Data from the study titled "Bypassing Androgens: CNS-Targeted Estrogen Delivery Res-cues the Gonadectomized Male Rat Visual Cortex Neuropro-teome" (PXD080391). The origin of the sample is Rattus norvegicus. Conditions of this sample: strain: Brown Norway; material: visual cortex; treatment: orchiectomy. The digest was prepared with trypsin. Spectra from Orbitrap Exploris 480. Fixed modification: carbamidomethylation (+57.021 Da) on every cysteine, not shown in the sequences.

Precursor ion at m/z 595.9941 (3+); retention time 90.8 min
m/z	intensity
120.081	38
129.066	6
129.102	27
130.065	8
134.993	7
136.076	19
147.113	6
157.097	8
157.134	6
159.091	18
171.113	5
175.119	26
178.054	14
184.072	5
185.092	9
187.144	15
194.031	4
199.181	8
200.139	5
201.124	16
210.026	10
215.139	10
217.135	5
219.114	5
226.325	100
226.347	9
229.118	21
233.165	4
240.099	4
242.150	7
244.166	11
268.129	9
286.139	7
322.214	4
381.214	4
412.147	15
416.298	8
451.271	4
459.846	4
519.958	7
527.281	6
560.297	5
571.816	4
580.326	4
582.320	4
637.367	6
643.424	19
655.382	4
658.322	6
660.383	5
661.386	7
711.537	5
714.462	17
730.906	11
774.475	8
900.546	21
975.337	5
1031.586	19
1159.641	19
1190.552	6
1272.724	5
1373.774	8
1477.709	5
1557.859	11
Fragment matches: imm(W) (159.091), y1 (175.119), y3-NH3²⁺ (200.139), a2 (201.124), b2 (229.118), int. PST-H2O (268.129), int. PST (286.139), y5²⁺ (322.214), y3 (416.298), y13³⁺ (519.958), int. PSTLQ (527.281), y9-NH3²⁺ (571.816), y9²⁺ (580.326), y5 (643.424), int. PSTLQM (658.322), y6 (714.462), y12²⁺ (730.906), y7 (900.546), y8 (1031.586), y9 (1159.641), y10 (1272.724), y11 (1373.774), y13 (1557.859)
Candidates:
1. IDPSTLQMWANILKR (0.99)
PTMs: none | Precursor mass error: -0.1 ppm | Intensity explained: 38% | Taxon: Rattus norvegicus | Residues the ladder does not order: I1-D2, N11-I12, L13-K14